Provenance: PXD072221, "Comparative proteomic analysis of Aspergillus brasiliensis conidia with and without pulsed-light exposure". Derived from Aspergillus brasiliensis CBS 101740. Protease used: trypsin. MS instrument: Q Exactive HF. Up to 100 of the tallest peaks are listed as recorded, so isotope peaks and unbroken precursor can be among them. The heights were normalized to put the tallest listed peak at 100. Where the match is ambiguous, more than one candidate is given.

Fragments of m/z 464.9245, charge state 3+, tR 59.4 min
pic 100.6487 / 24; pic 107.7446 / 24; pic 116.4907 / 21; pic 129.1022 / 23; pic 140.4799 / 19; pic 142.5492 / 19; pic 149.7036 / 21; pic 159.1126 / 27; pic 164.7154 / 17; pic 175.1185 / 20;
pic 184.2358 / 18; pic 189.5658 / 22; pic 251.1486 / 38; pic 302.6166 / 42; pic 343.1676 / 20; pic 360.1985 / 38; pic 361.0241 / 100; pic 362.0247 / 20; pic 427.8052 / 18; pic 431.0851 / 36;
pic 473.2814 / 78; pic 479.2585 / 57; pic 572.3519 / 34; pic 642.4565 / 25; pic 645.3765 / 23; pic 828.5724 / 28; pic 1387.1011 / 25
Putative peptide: HLIDINDVINAR (99%)
Chemical formula: C60H101N19O19
Mass error: -0.3 ppm
Bond coverage: 6 of 11
From protein: mRNA 3'-end-processing protein RNA14 (ASPBRDRAFT_38540, A0A1L9UWZ3)
Position in protein: 772-783
Species: Aspergillus brasiliensis
Precursor neutral mass: 1391.752 Da
Order not shown by the fragments: H1-L2, I3-D4, I5-D7, N10-A11
Peak annotations:
175.1185: y1
251.1486: b2
343.1676: y3-NH3
360.1985: y3
473.2814: y4
479.2585: b4
572.3519: y5